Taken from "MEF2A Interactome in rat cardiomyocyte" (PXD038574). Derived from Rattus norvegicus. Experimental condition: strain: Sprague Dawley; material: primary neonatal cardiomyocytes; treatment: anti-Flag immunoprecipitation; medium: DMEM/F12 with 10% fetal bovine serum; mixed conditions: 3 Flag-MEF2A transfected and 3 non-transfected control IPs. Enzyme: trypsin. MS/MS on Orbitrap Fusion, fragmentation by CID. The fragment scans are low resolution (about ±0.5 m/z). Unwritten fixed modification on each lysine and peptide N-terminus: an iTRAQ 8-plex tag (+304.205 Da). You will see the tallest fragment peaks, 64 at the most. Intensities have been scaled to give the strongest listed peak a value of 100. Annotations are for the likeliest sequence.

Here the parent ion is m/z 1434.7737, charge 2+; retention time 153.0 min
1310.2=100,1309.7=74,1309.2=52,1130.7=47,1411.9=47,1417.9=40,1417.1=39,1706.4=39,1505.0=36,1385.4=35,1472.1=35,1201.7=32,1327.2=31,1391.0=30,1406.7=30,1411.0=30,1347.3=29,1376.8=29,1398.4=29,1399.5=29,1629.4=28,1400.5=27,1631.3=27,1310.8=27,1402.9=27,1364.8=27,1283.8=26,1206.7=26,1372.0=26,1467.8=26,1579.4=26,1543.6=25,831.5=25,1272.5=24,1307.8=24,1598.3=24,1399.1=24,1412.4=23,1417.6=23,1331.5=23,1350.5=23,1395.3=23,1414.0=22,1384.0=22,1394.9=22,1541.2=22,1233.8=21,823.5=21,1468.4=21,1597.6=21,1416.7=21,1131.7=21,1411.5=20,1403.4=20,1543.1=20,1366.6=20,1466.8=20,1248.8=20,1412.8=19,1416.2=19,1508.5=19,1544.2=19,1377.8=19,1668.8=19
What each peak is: y5 at 823.5 | b5 at 831.5 | b8 at 1130.7 | b8 isotope at 1131.7 | b9 at 1201.7 | y9 at 1206.7 | b10 at 1364.8 | y11 at 1376.8 | y11 isotope at 1377.8 | y13 at 1505.0
Shortlist: {"SINPDEAVAYGAAVQAAILSGDK": "90%"}
Backbone bonds with an ion: 7 of 22; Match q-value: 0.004; Measured neutral mass: 2867.533 Da; Residues whose order the peaks leave open: S1-D5, E6-V8, G11-A12, A13-V14, Q15-I18, L19-K23